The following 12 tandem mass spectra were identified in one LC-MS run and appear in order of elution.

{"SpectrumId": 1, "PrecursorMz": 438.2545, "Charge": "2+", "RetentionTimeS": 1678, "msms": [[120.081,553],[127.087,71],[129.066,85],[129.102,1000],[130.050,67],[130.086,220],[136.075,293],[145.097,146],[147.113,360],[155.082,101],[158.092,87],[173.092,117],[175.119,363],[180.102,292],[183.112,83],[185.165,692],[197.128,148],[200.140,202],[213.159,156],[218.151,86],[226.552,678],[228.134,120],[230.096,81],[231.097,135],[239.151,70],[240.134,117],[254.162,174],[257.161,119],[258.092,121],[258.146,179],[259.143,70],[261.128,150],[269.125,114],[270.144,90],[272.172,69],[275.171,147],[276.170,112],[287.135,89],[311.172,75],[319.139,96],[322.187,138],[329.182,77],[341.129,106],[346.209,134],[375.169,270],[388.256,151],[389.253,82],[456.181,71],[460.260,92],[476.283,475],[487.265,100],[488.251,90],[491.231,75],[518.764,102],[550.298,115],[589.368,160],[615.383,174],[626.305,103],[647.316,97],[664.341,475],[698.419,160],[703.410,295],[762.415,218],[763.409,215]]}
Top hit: IM[+15.9949]NIIQK
Confidence: 99%
Runners-up: -
Modifications: oxidation on M2
Bonds covered: 6 of 6
Explained peaks:
129.102 → y1-H2O
130.086 → y1-NH3
147.113 → y1
197.128 → b2-CH4SO
257.161 → y2-H2O
258.146 → y2-NH3
261.128 → b2
275.171 → y2
311.172 → b3-CH4SO
375.169 → b3
388.256 → y3
460.260 → a4
488.251 → b4
615.383 → y5
698.419 → y6-CH4SO
762.415 → y6

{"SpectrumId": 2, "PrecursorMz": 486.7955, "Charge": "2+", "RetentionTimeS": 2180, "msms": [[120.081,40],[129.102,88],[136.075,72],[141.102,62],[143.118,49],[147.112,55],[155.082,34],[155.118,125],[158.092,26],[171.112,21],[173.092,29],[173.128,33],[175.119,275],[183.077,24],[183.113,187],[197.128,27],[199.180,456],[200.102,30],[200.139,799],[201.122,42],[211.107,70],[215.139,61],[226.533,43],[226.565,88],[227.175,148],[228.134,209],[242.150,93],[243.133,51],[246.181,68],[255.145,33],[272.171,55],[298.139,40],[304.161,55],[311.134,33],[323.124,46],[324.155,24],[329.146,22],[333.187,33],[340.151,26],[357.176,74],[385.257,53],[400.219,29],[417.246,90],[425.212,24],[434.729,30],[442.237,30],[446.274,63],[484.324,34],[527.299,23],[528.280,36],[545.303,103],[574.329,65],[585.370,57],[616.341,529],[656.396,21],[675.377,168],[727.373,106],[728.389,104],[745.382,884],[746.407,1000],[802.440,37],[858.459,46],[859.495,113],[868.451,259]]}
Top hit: IIATQLSAR
Confidence: 99%
Runners-up: -
Modifications: none
Bonds covered: 7 of 8
Explained peaks:
158.092 → y1-NH3
175.119 → y1
199.180 → a2
227.175 → b2
333.187 → y3
400.219 → QLSA internal
446.274 → y4
574.329 → y5
675.377 → y6
746.407 → y7
859.495 → y8
Apparently also in the isolation window: KGQQLSTETVLPR, charge 3, m/z 486.28; its peaks: y2 272.171, y3 385.257, b4 442.237, y4 484.324, y5 585.370

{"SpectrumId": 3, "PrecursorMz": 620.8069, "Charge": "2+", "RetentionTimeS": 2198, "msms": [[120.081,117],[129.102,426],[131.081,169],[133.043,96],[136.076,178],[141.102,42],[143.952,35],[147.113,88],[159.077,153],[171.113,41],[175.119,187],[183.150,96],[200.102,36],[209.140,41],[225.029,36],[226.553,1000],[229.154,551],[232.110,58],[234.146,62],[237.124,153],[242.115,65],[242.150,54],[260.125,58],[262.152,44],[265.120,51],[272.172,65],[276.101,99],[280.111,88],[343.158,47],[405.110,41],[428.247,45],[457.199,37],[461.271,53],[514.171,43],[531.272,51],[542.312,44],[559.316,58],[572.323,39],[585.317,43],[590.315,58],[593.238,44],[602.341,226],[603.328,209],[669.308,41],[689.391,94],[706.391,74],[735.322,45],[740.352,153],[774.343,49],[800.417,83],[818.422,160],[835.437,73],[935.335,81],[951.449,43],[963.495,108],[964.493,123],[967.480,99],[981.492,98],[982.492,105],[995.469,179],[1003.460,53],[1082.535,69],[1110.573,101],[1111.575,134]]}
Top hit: SATYEVENISK
Confidence: 99%
Runners-up: -
Modifications: none
Bonds covered: 8 of 10
Explained peaks:
129.102 → y1-H2O
131.081 → a2
136.076 → imm(Y)
147.113 → y1
159.077 → b2
234.146 → y2
242.115 → b3-H2O
260.125 → b3
461.271 → y4
590.315 → y5
689.391 → y6
800.417 → y7-H2O
818.422 → y7
981.492 → y8
982.492 → y8 iso1
1082.535 → y9

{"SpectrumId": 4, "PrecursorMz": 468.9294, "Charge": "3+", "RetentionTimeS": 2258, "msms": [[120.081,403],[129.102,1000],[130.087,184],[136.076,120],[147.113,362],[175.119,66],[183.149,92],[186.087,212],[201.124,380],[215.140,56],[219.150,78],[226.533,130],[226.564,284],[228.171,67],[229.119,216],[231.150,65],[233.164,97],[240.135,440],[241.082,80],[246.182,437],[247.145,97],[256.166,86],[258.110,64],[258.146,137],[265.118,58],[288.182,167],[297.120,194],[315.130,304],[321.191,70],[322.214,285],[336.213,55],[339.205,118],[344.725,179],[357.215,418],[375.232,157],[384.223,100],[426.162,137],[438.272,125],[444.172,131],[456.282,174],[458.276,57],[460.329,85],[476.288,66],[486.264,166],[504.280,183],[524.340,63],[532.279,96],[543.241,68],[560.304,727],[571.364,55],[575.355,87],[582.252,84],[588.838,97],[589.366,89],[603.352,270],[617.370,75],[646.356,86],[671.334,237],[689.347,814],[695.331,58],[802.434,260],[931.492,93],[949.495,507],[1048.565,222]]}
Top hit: VEKVFIEGQEVK
Confidence: 99%
Runners-up: -
Modifications: none
Bonds covered: 8 of 11
Explained peaks:
120.081 → imm(F)
129.102 → y1-H2O
130.087 → y1-NH3
147.113 → y1
186.087 → GQ internal
201.124 → a2
219.150 → VF-CO internal
228.171 → y2-H2O
229.119 → b2
240.135 → EK-H2O internal
246.182 → y2
247.145 → VF internal
258.110 → QE internal
258.146 → EK internal
297.120 → EGQ-H2O internal
315.130 → EGQ internal
339.205 → b3-H2O
357.215 → b3
438.272 → b4-H2O
444.172 → EGQE internal
456.282 → b4
486.264 → y4-NH3
504.280 → EKVF internal
560.304 → y5
575.355 → a5
588.838 → y10 2+
603.352 → b5
671.334 → y6-H2O
689.347 → y6
802.434 → y7
931.492 → y8-H2O
949.495 → y8
1048.565 → y9

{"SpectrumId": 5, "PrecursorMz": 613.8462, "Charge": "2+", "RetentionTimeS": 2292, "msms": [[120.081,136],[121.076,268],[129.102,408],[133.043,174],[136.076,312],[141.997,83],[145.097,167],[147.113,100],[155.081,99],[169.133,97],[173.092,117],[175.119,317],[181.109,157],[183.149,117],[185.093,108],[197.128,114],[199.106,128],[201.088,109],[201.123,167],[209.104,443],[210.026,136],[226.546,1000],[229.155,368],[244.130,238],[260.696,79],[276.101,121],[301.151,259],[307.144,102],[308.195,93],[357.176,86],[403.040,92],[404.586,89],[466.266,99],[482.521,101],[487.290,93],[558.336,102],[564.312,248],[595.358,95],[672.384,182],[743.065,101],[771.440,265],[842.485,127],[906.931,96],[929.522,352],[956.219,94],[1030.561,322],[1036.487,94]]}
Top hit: VPTSAVNAAIQR
Confidence: 99%
Runners-up: -
Modifications: none
Bonds covered: 8 of 11
Explained peaks:
169.133 → a2
175.119 → y1
197.128 → b2
357.176 → PTSA internal
558.336 → y5
564.312 → y11 2+
672.384 → y6
771.440 → y7
842.485 → y8
929.522 → y9
1030.561 → y10

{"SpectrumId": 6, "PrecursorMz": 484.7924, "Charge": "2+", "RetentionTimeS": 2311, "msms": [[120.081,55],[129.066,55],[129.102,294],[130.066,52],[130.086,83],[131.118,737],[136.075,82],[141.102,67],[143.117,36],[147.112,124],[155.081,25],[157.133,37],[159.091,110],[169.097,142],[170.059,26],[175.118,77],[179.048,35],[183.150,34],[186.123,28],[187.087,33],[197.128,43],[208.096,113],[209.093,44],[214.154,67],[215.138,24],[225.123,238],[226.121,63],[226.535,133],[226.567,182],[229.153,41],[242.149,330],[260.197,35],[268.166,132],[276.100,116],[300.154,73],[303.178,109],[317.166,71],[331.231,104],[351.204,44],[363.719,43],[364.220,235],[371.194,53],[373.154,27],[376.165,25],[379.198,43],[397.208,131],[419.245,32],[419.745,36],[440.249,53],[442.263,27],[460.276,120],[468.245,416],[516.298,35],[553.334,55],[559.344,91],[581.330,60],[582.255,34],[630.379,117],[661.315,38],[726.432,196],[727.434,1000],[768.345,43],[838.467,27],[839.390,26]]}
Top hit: LQPAVEAIK
Confidence: 99%
Runners-up: -
Modifications: none
Bonds covered: 7 of 8
Explained peaks:
129.102 → y1-H2O
130.086 → y1-NH3
147.112 → y1
214.154 → a2
225.123 → b2-NH3
242.149 → b2
260.197 → y2
268.166 → PAV internal
300.154 → AVE internal
331.231 → y3
364.220 → y7 2+
371.194 → AVEA internal
397.208 → PAVE internal
419.245 → y8-H2O 2+
442.263 → y4-H2O
460.276 → y4
468.245 → PAVEA internal
559.344 → y5
581.330 → PAVEAI internal
630.379 → y6
727.434 → y7
838.467 → y8-NH3

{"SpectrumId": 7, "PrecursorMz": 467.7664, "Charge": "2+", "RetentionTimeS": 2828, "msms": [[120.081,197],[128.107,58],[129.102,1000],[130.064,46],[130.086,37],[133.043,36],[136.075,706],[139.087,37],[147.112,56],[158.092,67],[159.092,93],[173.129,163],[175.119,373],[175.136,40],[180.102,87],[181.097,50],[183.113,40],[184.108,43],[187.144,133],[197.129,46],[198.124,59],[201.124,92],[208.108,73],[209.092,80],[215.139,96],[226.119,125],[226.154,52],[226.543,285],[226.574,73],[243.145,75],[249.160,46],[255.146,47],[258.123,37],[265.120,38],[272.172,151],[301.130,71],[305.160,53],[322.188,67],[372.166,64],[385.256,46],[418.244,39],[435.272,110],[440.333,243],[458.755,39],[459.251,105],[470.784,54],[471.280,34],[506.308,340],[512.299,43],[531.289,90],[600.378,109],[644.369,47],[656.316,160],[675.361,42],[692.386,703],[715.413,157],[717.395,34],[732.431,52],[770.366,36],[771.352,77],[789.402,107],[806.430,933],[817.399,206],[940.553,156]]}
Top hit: KNWALFR
Confidence: 99%
Runners-up: -
Modifications: none
Bonds covered: 6 of 6
Explained peaks:
120.081 → imm(F)
158.092 → y1-NH3
159.092 → imm(W)
175.119 → y1
226.119 → b2-NH3
243.145 → b2
305.160 → y2-NH3
322.188 → y2
372.166 → NWA internal
418.244 → y3-NH3
435.272 → y3
459.251 → parent-NH3 2+
506.308 → y4
675.361 → y5-NH3
692.386 → y5
789.402 → y6-NH3
806.430 → y6

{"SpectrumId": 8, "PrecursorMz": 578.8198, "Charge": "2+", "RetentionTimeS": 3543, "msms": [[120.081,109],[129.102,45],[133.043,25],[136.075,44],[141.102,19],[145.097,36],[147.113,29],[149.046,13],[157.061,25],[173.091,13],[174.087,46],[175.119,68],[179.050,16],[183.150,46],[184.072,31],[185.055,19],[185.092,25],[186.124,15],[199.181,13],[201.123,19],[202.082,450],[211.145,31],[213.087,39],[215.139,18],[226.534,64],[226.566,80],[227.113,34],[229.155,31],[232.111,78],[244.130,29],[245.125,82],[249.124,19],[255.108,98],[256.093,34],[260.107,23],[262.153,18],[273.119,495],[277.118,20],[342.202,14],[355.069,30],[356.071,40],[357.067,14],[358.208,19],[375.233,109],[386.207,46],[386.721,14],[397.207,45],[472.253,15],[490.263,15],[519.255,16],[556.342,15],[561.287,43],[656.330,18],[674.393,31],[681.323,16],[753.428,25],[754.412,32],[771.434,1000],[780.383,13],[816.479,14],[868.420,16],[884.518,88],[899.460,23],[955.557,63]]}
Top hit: NSAIPLADISR
Confidence: 99%
Runners-up: -
Modifications: none
Bonds covered: 7 of 10
Explained peaks:
174.087 → a2
175.119 → y1
183.150 → IP-CO internal
184.072 → b2-H2O
185.055 → b2-NH3
201.123 → IS internal
202.082 → b2
211.145 → IP internal
245.125 → a3
255.108 → b3-H2O
256.093 → b3-NH3
262.153 → y2
273.119 → b3
358.208 → y3-NH3
375.233 → y3
386.207 → b4
397.207 → PLAD internal
472.253 → y4-H2O
490.263 → y4
753.428 → y7-H2O
754.412 → y7-NH3
771.434 → y7
884.518 → y8
955.557 → y9

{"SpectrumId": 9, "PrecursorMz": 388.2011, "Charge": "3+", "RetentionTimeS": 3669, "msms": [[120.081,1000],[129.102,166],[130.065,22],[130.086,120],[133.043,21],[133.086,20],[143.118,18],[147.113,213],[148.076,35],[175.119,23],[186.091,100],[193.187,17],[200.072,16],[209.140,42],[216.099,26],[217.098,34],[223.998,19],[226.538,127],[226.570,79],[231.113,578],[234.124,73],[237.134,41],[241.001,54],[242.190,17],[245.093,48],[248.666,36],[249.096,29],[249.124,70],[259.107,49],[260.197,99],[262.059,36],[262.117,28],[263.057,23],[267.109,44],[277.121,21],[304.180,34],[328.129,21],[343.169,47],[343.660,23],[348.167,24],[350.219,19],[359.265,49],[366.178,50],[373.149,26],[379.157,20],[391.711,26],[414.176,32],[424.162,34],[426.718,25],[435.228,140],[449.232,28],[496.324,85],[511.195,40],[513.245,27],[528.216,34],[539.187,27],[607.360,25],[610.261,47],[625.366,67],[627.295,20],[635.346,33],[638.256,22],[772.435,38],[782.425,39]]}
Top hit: EFNFEHVLK
Confidence: 99%
Runners-up: -
Modifications: none
Bonds covered: 7 of 8
Explained peaks:
120.081 → imm(F)
129.102 → y1-H2O
130.086 → y1-NH3
147.113 → y1
209.140 → HV-CO internal
234.124 → FN-CO internal
237.134 → HV internal
248.666 → y4 2+
249.096 → EH-H2O internal
249.124 → a2
259.107 → b2-H2O
260.197 → y2
262.117 → FN internal
267.109 → EH internal
277.121 → b2
304.180 → y5-H2O 2+
348.167 → EHV-H2O internal
350.219 → HVL internal
359.265 → y3
366.178 → EHV internal
373.149 → b3-H2O
414.176 → FEH internal
435.228 → y7-NH3 2+
496.324 → y4
513.245 → FEHV internal
607.360 → y5-H2O
625.366 → y5
772.435 → y6

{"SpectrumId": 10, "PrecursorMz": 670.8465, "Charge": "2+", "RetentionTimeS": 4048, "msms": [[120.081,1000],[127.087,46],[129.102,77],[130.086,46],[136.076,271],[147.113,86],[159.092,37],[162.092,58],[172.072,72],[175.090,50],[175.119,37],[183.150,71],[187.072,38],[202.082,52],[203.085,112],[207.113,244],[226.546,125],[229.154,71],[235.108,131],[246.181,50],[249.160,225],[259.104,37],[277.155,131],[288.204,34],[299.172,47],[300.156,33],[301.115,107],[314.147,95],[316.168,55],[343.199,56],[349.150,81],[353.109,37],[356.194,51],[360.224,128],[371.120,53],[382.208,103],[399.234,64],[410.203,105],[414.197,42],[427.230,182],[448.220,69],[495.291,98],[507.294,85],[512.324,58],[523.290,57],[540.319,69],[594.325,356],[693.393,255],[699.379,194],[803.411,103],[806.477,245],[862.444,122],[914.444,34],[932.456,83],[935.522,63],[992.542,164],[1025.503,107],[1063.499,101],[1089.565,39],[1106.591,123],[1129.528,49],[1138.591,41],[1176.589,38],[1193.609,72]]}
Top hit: FSNGELVSFNVK
Confidence: 99%
Runners-up: -
Modifications: none
Bonds covered: 11 of 11
Explained peaks:
120.081 → imm(F)
129.102 → y1-H2O
130.086 → y1-NH3
147.113 → y1
172.072 → NG internal
187.072 → GE internal
202.082 → SN internal
207.113 → a2
229.154 → y2-NH3
235.108 → b2
246.181 → y2
259.104 → SNG internal
300.156 → GEL internal
301.115 → NGE internal
343.199 → y3-NH3
349.150 → b3
360.224 → y3
414.197 → NGEL internal
448.220 → VSFN internal
507.294 → y4
594.325 → y5
693.393 → y6
806.477 → y7
935.522 → y8
992.542 → y9
1089.565 → y10-NH3
1106.591 → y10
1193.609 → y11

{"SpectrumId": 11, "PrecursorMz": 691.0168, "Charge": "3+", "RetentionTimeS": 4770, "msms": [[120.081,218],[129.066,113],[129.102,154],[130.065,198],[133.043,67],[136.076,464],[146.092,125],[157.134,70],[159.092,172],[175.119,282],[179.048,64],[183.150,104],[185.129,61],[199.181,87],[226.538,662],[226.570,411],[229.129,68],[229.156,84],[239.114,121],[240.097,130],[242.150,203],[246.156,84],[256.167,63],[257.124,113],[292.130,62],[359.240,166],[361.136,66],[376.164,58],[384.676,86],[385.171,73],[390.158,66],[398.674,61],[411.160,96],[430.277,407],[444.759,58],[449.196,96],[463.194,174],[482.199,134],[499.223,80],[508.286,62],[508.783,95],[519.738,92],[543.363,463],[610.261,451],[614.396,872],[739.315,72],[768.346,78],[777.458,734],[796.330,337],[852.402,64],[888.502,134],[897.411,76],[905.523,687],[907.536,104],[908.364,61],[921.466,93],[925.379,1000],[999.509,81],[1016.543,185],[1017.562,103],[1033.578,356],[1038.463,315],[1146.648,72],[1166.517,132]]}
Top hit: ADSHAQWEIQQYAIAIAR
Confidence: 99%
Runners-up: -
Modifications: none
Bonds covered: 14 of 17
Explained peaks:
136.076 → imm(Y)
157.134 → AI-CO internal
159.092 → imm(W)
175.119 → y1
185.129 → AI internal
229.129 → y2-NH3
242.150 → IQ internal
246.156 → y2
256.167 → AIA internal
257.124 → QQ internal
292.130 → QY internal
359.240 → y3
390.158 → b7-NH3 2+
398.674 → b7 2+
411.160 → b4
430.277 → y4
444.759 → y8-NH3 2+
463.194 → b8 2+
482.199 → b5
508.783 → y9-NH3 2+
519.738 → b9 2+
543.363 → y5
610.261 → b6
614.396 → y6
768.346 → a7
777.458 → y7
796.330 → b7
888.502 → y8-NH3
905.523 → y8
908.364 → b8-NH3
925.379 → b8
1016.543 → y9-NH3
1033.578 → y9
1038.463 → b9
1146.648 → y10
1166.517 → b10

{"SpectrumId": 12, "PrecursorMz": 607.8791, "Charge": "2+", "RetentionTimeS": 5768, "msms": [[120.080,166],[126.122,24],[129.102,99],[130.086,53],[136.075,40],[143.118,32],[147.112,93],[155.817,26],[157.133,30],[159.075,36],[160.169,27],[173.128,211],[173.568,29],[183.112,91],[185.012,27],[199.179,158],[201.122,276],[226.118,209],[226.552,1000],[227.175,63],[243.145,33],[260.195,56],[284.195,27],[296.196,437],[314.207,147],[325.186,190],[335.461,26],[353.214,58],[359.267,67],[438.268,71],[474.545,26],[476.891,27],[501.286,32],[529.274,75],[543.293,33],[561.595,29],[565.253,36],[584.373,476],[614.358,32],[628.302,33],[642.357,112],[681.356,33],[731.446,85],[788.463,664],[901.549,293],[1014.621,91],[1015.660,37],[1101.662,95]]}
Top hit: LSLLGFPQVLK
Confidence: 99%
Runners-up: -
Modifications: none
Bonds covered: 9 of 10
Explained peaks:
120.080 → imm(F)
129.102 → y1-H2O
130.086 → y1-NH3
147.112 → y1
173.128 → a2
183.112 → b2-H2O
199.179 → LL-CO internal
201.122 → b2
226.118 → PQ internal
227.175 → LL internal
260.195 → y2
284.195 → LLG internal
296.196 → b3-H2O
314.207 → b3
325.186 → PQV internal
359.267 → y3
438.268 → PQVL internal
584.373 → y5
731.446 → y6
788.463 → y7
901.549 → y8
1014.621 → y9
1101.662 → y10

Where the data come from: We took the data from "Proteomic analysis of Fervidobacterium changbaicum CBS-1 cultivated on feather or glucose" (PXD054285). This one is from Fervidobacterium changbaicum. Comparative shotgun proteomics of the thermophilic bacterium Fervidobacterium changbaicum CBS-1 grown anaerobically on chicken feather or glucose as sole carbon source. Cellular proteome and exoproteome were analysed to find enzymes involved in feather keratin degradation. Sample conditions: strain: CBS-1; genome: CP026721. For digestion, trypsin was used. Spectrometer: Orbitrap Exploris 480.